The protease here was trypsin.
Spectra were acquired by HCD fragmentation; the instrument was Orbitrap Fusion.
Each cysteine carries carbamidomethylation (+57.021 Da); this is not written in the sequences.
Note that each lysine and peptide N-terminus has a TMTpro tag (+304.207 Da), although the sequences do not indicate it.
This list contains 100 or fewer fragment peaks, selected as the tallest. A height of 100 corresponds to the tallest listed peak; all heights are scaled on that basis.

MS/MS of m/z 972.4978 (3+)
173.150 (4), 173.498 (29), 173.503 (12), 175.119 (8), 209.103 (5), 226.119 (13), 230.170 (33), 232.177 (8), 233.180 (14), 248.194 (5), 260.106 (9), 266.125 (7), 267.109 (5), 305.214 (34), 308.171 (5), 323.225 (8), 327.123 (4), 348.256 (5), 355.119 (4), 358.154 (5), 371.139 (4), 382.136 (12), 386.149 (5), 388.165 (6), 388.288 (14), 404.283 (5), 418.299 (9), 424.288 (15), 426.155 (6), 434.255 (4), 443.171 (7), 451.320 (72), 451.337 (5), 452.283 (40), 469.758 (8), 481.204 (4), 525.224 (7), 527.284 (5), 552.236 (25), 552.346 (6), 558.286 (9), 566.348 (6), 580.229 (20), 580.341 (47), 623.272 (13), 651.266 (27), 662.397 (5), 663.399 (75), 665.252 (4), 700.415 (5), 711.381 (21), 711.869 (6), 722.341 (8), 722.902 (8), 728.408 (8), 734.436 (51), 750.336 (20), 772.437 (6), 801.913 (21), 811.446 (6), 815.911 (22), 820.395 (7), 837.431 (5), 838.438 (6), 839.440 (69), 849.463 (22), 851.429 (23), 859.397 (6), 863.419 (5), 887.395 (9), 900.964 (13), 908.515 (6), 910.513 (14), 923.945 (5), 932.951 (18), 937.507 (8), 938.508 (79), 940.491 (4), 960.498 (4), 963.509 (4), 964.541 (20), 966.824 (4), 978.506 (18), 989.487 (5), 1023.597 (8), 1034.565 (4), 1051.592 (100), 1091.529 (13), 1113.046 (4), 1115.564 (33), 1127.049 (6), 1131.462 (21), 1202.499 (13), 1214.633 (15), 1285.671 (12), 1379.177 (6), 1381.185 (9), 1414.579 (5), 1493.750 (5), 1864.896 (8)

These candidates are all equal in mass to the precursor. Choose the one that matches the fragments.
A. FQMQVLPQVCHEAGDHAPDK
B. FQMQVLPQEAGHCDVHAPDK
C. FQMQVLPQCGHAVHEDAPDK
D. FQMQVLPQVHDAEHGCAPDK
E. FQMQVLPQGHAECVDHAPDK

Option C.

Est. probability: 99%
Fragment matches: 209.103 = int HA; 226.119 = int PQ; 260.106 = int QM; 266.125 = int GHA; 267.109 = int HE; 305.214 = whole tag; 308.171 = int HAV; 355.119 = int CGH; 382.136 = int HED; 386.149 = int PQC; 388.165 = int QMQ; 424.288 = a1; 426.155 = int CGHA; 443.171 = int PQCG; 451.320 = y1; 452.283 = b1; 481.204 = int VHED; 552.346 = a2; 558.286 = y7^2; 566.348 = y2; 580.229 = int PQCGH; 580.341 = b2; 651.266 = int PQCGHA; 663.399 = y3; 711.381 = b3; 711.869 = y10^2; 734.436 = y4; 811.446 = a4; 815.911 = b11^2; 820.395 = y12^2; 839.440 = b4; 849.463 = y5; 851.429 = b12^2; 900.964 = b13^2; 910.513 = a5; 923.945 = y14-18^2; 932.951 = y14^2; 938.508 = b5; 960.498 = y6-18; 966.824 = precursor-17^3; 978.506 = y6; 989.487 = y15^2; 1023.597 = a6; 1034.565 = b6-17; 1051.592 = b6; 1091.529 = b16^2; 1115.564 = y7; 1127.049 = b17^2; 1214.633 = y8; 1285.671 = y9; 1493.750 = b10; 1864.896 = y14